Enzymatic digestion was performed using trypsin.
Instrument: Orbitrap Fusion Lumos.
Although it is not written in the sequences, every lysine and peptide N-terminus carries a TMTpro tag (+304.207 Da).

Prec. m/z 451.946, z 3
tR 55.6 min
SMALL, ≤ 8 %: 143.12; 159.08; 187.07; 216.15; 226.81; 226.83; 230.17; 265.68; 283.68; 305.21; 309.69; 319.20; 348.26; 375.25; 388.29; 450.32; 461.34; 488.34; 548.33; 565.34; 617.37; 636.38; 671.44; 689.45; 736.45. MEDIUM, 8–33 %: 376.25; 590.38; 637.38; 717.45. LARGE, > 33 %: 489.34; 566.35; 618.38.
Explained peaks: 566.35 [y2 +DK], 283.68 [y2++], 637.38 [y3 +A], 319.20 [y3++], 736.45 [y4 +V], 376.25 [b1 +A], 489.34 [b2 +L], 618.38 [b3 +E], 717.45 [b4 +V], 548.33 [y2-H2O], 348.26 [a1], 461.34 [a2], 590.38 [a3], 689.45 [a4], 159.08 [AD-CO internal], 187.07 [AD internal], 305.21 [intact tag]
Candidates, best first:
1. ALEVADK, probability 0.98
Mods: only the fixed ones; Chemical formula: C48[13C]14H106N10[15N]4O18; Calculated monoisotopic mass: 1352.8161 Da; Explained intensity: 88%; Bonds covered: 5 of 6; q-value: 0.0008; Precursor neutral mass: 1352.816 Da